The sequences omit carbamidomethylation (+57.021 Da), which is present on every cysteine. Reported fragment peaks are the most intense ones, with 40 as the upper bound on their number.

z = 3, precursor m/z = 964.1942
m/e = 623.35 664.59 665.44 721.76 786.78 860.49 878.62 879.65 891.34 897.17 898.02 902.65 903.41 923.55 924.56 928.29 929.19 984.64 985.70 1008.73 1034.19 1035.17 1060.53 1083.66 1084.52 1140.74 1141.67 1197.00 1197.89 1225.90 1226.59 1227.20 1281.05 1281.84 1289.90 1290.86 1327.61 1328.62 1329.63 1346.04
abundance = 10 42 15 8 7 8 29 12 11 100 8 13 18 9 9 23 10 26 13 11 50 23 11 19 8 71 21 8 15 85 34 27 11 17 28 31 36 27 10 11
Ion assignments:
m/z 1060.53: y(9)
m/z 1327.61: y(12)
m/z 664.59: y(12)(2+)
m/z 721.76: y(13)(2+)
m/z 786.78: y(14)(2+)
m/z 878.62: y(16)(2+)
m/z 928.29: y(17)(2+)
m/z 1034.19: y(19)(2+)
m/z 1083.66: y(20)(2+)
m/z 1140.74: y(21)(2+)
m/z 1197.00: y(22)(2+)
m/z 1225.90: y(23)(2+)
m/z 1289.90: y(24)(2+)
m/z 860.49: y(24)(3+)
m/z 923.55: y(8) or b(9)
m/z 984.64: y(18)(2+) or b(19)(2+)
m/z 1328.62: y(12) iso1
Interpretation: LAQQGINVVLVALEDPGLHSTFAELQK 0.99
Theoretical neutral mass: 2889.5600 Da
Precursor error: +0.3 ppm
Intensity explained: 53%
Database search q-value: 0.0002
Taxon: Trypanosoma cruzi
Precursor neutral mass: 2889.561 Da
Order not shown by the fragments: L1-Q3, V9-L10, A12-L13, P16-L18, H19-K27

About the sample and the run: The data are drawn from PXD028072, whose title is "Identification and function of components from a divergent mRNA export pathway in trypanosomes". The sample was prepared from Trypanosoma cruzi Dm28c. Sample conditions: strain: Dm28c; genotype: wild type. Digestion of the proteins employed trypsin. Recorded on LTQ Orbitrap XL ETD. Fragment m/z values are accurate only to about 0.5.